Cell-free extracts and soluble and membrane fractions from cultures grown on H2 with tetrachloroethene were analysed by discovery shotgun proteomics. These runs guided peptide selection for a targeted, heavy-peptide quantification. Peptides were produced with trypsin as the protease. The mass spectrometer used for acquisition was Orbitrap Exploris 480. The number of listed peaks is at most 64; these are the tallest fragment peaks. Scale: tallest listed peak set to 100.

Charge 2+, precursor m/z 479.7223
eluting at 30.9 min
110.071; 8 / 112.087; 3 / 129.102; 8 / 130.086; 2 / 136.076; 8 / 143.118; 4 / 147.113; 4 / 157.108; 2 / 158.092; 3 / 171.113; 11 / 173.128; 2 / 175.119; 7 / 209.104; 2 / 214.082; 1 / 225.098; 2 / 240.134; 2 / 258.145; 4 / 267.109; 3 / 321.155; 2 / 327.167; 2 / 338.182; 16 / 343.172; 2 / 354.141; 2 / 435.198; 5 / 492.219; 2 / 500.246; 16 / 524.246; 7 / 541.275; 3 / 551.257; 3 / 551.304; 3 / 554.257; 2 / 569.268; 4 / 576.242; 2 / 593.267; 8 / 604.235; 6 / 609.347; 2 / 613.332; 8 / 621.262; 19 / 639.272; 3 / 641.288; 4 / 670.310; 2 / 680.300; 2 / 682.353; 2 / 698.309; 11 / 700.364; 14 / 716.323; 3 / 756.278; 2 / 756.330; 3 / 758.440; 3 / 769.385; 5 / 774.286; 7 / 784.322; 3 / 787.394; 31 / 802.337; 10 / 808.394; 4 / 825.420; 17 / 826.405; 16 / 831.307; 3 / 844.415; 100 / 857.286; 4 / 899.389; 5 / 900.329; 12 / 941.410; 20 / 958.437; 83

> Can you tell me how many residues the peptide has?
Its length is 7 residues.

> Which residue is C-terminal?
R, that is, arginine.

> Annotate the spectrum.
y1 +R at 175.119 | y2 +Y at 338.182 | y4 +GE at 524.246 | y5 +D at 639.272 | y6 +Y at 802.337 | b3 +RYD at 435.198 | b4 +G at 492.219 | b5 +E at 621.262 | b6 +Y at 784.322 | y1-H2O at 157.108 | y1-NH3 at 158.092 | y2-NH3 at 321.155 | b5-NH3 at 604.235 | a5 at 593.267 | a6 at 756.330 | parent at 958.437 | immonium R-NH3 at 112.087 | immonium Y at 136.076

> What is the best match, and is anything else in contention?
RYDGEYR
Est. probability: 99%

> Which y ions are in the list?
y1, y2, y4, y5 and y6.

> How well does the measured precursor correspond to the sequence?
The calculated value is m/z 479.7225, and the resulting error is -0.4 ppm.